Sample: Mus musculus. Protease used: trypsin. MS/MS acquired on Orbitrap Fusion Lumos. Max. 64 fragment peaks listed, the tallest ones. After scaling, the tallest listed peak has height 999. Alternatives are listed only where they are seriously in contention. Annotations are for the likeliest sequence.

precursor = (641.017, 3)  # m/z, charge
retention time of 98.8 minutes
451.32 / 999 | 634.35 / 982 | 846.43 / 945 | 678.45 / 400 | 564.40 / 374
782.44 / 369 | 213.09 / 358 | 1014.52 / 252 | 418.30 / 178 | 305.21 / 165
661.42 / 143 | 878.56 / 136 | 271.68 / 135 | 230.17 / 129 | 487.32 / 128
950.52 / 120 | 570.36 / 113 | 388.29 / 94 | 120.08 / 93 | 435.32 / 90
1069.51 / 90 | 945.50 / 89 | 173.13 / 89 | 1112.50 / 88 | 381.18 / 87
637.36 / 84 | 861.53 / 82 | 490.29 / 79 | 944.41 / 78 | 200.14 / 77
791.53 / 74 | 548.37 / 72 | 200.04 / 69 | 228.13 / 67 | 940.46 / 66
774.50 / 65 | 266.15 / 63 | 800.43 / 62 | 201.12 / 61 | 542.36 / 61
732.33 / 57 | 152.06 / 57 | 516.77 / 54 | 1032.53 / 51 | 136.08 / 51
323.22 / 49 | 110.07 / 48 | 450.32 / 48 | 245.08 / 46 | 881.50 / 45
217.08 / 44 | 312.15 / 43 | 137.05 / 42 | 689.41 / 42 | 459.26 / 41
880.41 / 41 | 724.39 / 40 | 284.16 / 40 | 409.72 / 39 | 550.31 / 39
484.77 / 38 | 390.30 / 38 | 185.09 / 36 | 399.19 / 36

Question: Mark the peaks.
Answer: int(SL-CO) (173.13); int(PD-CO) (185.09); int(LN-CO) (200.14); int(SL) (201.12); int(PD) (213.09); int(LN) (228.13); cleaved tag (305.21); int(PDV) (312.15); a1 (390.30); int(PDVS) (399.19); b1 (418.30); y1 (451.32); b2-H3PO4 (487.32); y2 (564.40); b3-H3PO4 (634.35); y3-NH3 (661.42); y3 (678.45); b3 (732.33); y4-NH3 (774.50); y4 (791.53); b5-H3PO4 (846.43); y5-NH3 (861.53); y5 (878.56); b5-CH4SO (880.41); b5 (944.41); b6-H3PO4 (945.50); b7-H3PO4 (1032.53); b7-H2O (1112.50)

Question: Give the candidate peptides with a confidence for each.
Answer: [+304.2071]-IS[+79.9663]M[+15.9949]PDVSLNLK[+304.2071]
How sure: 99%

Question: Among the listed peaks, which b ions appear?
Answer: b1, b3 and b5.

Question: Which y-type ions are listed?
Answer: y1, y2, y3, y4 and y5.

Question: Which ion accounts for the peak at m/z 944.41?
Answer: m/z: 944.41 | Ion: b5 | Description: the first 5 residues (ISMPD), charge 1+

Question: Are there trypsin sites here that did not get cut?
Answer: Count: 0.